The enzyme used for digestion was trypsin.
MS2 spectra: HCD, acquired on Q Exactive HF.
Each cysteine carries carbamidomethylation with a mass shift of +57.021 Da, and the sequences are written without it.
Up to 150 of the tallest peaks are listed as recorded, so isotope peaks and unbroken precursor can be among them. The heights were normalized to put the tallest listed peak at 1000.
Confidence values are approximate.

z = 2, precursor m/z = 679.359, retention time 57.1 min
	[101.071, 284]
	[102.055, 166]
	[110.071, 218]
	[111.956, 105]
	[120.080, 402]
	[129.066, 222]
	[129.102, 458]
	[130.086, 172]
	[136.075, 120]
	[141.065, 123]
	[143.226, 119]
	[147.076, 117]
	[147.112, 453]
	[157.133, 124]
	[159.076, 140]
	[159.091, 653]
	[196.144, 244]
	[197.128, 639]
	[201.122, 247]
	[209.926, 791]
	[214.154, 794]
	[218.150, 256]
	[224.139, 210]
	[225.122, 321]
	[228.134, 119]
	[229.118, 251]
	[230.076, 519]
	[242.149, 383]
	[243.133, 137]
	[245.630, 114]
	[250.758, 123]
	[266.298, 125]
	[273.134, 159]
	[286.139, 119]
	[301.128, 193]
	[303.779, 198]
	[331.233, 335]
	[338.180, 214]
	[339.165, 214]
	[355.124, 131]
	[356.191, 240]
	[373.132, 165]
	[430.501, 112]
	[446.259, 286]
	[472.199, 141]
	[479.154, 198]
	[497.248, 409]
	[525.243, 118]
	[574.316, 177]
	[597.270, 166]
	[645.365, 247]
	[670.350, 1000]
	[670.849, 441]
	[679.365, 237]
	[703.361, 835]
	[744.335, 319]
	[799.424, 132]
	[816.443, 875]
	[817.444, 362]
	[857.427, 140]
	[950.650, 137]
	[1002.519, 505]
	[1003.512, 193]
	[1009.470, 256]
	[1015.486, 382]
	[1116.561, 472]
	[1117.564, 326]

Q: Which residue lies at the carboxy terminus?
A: Lysine, written K.

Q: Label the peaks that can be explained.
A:
| m/z | ion |
|---|---|
| 147.112 | y1 +K |
| 218.150 | y2 +A |
| 331.233 | y3 +L |
| 446.259 | y4 +D |
| 574.316 | y5 +Q |
| 703.361 | y6 +E |
| 816.443 | y7 +L |
| 1002.519 | y8 +W |
| 1116.561 | y9 +N |
| 242.149 | b2 +QL |
| 356.191 | b3 +N |
| 129.102 | y1-H2O |
| 130.086 | y1-NH3 |
| 201.122 | y2-NH3 |
| 799.424 | y7-NH3 |
| 224.139 | b2-H2O |
| 225.122 | b2-NH3 |
| 338.180 | b3-H2O |
| 339.165 | b3-NH3 |
| 525.243 | b4-NH3 |
| 1009.470 | b8-H2O |
| 101.071 | a1 |
| 214.154 | a2 |
| 670.350 | precursor-H2O++ |
| 228.134 | int. LN |
| 229.118 | int. DL |
| 243.133 | int. LE |
| 273.134 | int. NW-CO |
| 301.128 | int. NW |
| 355.124 | int. EQD-H2O |
| 373.132 | int. EQD |
| 102.055 | E immonium |
| 159.091 | W immonium |
| 670.849 | precursor-H2O++ M+1 |
| 817.444 | y7 M+1 |
| 1117.564 | y9 M+1 |

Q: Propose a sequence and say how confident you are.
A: QLNWLEQDLAK (99%)

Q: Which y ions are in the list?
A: y1, y2, y3, y4, y5, y6, y7, y8 and y9.

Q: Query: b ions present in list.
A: b2 and b3.